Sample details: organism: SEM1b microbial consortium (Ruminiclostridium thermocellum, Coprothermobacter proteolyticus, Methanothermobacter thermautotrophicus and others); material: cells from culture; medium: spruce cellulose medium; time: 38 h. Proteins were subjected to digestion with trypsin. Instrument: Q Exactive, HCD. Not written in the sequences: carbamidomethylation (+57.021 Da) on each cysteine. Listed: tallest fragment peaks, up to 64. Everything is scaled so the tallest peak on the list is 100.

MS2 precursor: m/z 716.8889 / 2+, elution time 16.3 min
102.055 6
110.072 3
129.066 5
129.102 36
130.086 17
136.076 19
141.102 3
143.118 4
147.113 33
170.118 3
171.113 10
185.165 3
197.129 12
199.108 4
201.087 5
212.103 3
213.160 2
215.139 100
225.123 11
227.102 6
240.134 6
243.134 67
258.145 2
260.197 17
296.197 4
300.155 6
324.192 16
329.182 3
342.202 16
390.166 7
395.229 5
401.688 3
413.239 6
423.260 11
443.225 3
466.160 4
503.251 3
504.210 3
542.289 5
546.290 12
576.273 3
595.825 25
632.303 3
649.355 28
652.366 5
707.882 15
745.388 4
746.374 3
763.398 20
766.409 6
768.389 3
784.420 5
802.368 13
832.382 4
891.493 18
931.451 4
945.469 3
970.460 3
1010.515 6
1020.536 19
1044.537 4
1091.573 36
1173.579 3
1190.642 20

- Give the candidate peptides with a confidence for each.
  EIVAEKNPEYLK (confidence 99%)

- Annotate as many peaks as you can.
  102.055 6 a1
110.072 3 ?
129.066 5 ?
129.102 36 y1-H2O
130.086 17 y1-NH3
136.076 19 Y immonium
141.102 3 ?
143.118 4 int VA-CO
147.113 33 y1
170.118 3 ?
171.113 10 int VA
185.165 3 int IV-CO
197.129 12 ?
199.108 4 int PE-CO
201.087 5 int AE
212.103 3 int NP
213.160 2 int IV
215.139 100 a2
225.123 11 b2-H2O
227.102 6 int PE
240.134 6 int EK-H2O
243.134 67 b2
258.145 2 int EK
260.197 17 y2
296.197 4 ?
300.155 6 int VAE
324.192 16 b3-H2O
329.182 3 int AEK
342.202 16 b3
390.166 7 int PEY
395.229 5 b4-H2O
401.688 3 ?
413.239 6 b4
423.260 11 y3
443.225 3 int AEKN
466.160 4 ?
503.251 3 int PEYL
504.210 3 int NPEY
542.289 5 ?
546.290 12 y9++
576.273 3 ?
595.825 25 y10++
632.303 3 ?
649.355 28 y5
652.366 5 y11++
707.882 15 p-H2O++
745.388 4 y6-H2O
746.374 3 y6-NH3
763.398 20 y6
766.409 6 b7-H2O
768.389 3 ?
784.420 5 b7
802.368 13 ?
832.382 4 ?
891.493 18 y7
931.451 4 ?
945.469 3 ?
970.460 3 ?
1010.515 6 b9
1020.536 19 y8
1044.537 4 ?
1091.573 36 y9
1173.579 3 b10
1190.642 20 y10